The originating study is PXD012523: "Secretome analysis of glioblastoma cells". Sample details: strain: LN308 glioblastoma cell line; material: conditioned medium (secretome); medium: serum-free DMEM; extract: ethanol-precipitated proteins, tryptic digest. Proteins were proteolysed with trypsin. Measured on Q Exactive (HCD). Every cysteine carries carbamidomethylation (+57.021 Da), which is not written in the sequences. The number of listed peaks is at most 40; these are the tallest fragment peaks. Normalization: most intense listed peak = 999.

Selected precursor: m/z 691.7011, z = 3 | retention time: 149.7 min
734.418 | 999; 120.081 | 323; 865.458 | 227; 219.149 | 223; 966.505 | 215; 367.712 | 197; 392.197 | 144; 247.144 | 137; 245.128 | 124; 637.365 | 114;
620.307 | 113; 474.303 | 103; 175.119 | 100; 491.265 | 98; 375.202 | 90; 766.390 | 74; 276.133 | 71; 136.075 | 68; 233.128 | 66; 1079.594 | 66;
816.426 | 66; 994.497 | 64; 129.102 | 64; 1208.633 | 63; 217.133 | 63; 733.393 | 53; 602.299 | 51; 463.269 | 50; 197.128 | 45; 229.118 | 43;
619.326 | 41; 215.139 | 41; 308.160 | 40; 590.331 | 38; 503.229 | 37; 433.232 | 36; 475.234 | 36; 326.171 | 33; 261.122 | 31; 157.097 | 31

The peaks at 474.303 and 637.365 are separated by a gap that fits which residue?
The gap equals 163.062 and corresponds to tyrosine (Y), which has a residue mass of 163.063.

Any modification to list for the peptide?
Negative.

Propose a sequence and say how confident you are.
VFQPFFVELTMPYSVIR, 0.99

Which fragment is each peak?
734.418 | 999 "y6"; 120.081 | 323 "immonium F"; 865.458 | 227 "b7"; 219.149 | 223 "a2"; 966.505 | 215 "y8"; 367.712 | 197 "y6^2"; 392.197 | 144 "int PFF"; 247.144 | 137 "b2"; 245.128 | 124 "int PF"; 637.365 | 114 "y5";
620.307 | 113 "int PFFVE"; 474.303 | 103 "y4"; 175.119 | 100 "y1"; 491.265 | 98 "int PFFV"; 375.202 | 90 "b3"; 766.390 | 74 "b6"; 276.133 | 71 "int FQ"; 136.075 | 68 "immonium Y"; 233.128 | 66 "int PY-CO"; 1079.594 | 66 "y9";
816.426 | 66 "?"; 994.497 | 64 "b8"; 129.102 | 64 "?"; 1208.633 | 63 "b10"; 217.133 | 63 "int PF-CO"; 733.393 | 53 "int PFFVEL"; 602.299 | 51 "b5-NH3"; 463.269 | 50 "?"; 197.128 | 45 "int LT-H2O"; 229.118 | 43 "int VE";
619.326 | 41 "b5"; 215.139 | 41 "int LT"; 308.160 | 40 "?"; 590.331 | 38 "?"; 503.229 | 37 "?"; 433.232 | 36 "y7^2"; 475.234 | 36 "?"; 326.171 | 33 "?"; 261.122 | 31 "int PY"; 157.097 | 31 "?"

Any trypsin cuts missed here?
None present.

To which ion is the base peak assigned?
You are looking at y6 at m/z 734.418, which corresponds to the last 6 residues (PYSVIR), charge 1+.

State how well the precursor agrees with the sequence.
That is an error of +0.5 ppm, since the calculated m/z is 691.7008.

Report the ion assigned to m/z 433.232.
The peak at m/z 433.232 is assigned to y7^2, which represents the last 7 residues (MPYSVIR), charge 2+.